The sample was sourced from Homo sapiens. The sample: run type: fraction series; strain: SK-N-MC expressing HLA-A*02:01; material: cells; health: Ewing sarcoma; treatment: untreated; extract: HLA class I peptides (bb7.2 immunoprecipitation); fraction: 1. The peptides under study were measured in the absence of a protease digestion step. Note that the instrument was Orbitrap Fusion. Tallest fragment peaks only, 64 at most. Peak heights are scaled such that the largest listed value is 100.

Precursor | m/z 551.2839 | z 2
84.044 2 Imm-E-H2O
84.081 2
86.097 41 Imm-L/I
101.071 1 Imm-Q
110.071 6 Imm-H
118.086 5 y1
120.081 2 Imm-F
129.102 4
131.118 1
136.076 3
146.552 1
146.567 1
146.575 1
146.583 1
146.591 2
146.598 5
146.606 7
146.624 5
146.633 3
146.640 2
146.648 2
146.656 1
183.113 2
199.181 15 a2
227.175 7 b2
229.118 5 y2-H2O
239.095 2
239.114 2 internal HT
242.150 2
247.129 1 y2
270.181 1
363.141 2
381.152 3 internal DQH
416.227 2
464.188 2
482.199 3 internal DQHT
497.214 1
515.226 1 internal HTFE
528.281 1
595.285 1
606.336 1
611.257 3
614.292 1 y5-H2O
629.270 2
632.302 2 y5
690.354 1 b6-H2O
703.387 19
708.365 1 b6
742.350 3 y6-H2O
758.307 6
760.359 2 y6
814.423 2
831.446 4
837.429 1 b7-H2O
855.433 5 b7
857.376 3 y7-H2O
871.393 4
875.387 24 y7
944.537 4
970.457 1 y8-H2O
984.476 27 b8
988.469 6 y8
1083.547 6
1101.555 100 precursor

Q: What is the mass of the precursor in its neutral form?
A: 1100.553 Da. Working: subtract the proton mass 1.00728 from the m/z, then multiply by 2.

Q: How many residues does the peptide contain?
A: Its length is 9 residues.

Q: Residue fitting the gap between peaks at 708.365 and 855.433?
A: Delta = 147.068; match: phenylalanine (F) (residue mass 147.068).

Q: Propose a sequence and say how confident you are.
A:
  IIDQHTFEV | very strong

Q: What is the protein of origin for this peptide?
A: DNA damage-binding protein 1 (DDB1, Q16531), residues 793 to 801.

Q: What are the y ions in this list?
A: y1, y2, y5, y6, y7 and y8.